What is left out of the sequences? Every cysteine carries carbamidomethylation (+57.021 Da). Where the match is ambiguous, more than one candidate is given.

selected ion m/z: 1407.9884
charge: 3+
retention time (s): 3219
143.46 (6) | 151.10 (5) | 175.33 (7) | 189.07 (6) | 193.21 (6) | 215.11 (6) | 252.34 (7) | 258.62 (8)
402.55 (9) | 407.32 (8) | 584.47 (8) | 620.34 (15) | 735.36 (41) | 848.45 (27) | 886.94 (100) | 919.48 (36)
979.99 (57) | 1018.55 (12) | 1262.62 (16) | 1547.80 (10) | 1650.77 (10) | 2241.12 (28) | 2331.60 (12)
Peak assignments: 620.34 [y6], 735.36 [y7 +D], 848.45 [y8 +I], 919.48 [y9 +A], 1018.55 [y10 +V], 1262.62 [y12 +ED], 886.94 [y17²⁺], 979.99 [y19²⁺ +VS]
Best candidate: [Acetyl]-SDHFKEGSSQSESGSQRGSDKVSPENGLEDVAIDLSSSAR
Chance of being right: 0.60
Lower-ranked matches: another sequence or form, probability 0.40

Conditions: The sample originates from Homo sapiens. Dissociation method: HCD.